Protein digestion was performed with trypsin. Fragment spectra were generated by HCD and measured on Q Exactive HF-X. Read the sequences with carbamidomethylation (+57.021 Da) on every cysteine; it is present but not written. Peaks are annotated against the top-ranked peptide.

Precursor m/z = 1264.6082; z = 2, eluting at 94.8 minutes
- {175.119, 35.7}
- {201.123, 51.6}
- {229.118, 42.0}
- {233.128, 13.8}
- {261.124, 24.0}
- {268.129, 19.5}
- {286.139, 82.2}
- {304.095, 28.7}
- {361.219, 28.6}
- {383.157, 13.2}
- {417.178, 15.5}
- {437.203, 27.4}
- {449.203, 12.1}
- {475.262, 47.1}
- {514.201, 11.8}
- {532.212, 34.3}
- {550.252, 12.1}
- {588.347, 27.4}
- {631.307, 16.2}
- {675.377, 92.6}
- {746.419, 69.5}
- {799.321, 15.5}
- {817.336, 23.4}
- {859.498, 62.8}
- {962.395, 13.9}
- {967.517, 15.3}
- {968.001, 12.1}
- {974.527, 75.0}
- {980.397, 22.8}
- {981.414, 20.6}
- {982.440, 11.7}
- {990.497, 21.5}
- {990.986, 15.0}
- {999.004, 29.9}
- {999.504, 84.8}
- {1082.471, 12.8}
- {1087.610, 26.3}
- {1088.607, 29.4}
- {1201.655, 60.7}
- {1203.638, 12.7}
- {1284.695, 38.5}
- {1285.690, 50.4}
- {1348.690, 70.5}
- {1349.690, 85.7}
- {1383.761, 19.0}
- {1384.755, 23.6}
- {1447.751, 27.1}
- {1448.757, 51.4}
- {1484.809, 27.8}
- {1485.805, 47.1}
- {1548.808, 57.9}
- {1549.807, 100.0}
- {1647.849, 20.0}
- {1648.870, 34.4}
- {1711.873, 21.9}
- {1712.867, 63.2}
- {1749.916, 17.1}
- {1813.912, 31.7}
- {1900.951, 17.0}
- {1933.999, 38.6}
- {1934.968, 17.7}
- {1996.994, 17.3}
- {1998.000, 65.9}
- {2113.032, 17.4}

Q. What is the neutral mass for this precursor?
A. In daltons, 2527.202, from (m/z − 1.00728) × 2.

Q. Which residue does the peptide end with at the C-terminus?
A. R, arginine.

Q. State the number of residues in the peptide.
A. 23 residues long.

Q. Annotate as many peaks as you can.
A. [(175.12, "y1 +R"), (361.22, "y3 +SV"), (475.26, "y4 +N"), (588.35, "y5 +L"), (675.38, "y6 +S"), (746.42, "y7 +A"), (859.50, "y8 +L"), (974.53, "y9 +D"), (1087.61, "y10 +L"), (1201.66, "y11 +N"), (1348.69, "y12 +M[Oxidation]"), (1447.75, "y13 +V"), (1548.81, "y14 +T"), (1711.87, "y15 +Y"), (1996.99, "y18 +PST"), (999.00, "y18^2"), (229.12, "b2 +DL"), (286.14, "b3 +G"), (417.18, "b4 +M"), (532.21, "b5 +D"), (817.34, "b8 +PST"), (980.40, "b9 +Y"), (1284.70, "y12-CH4SO"), (1383.76, "y13-CH4SO"), (1484.81, "y14-CH4SO"), (990.50, "y18-NH3^2"), (268.13, "b3-H2O"), (514.20, "b5-H2O"), (799.32, "b8-H2O"), (962.40, "b9-H2O"), (201.12, "a2"), (304.10, "int. GMD"), (449.20, "int. PSTY"), (550.25, "int. PSTYT"), (1088.61, "y10 13C"), (1285.69, "y12-CH4SO 13C"), (1349.69, "y12 13C"), (1384.76, "y13-CH4SO 13C"), (1485.81, "y14-CH4SO 13C"), (1549.81, "y14 13C")]

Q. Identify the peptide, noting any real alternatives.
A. DLGMDPSTYTVM[Oxidation]NLDLASLNSVR (confidence 0.99)

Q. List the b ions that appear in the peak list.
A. b2, b3, b4, b5, b8 and b9.

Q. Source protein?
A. protochlorophyllide reductase (POR, D8LBZ8), residues 133 to 155.

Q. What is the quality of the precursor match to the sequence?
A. The expected m/z is 1264.6040, making the error +3.3 ppm.

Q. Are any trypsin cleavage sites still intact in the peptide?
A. No, none.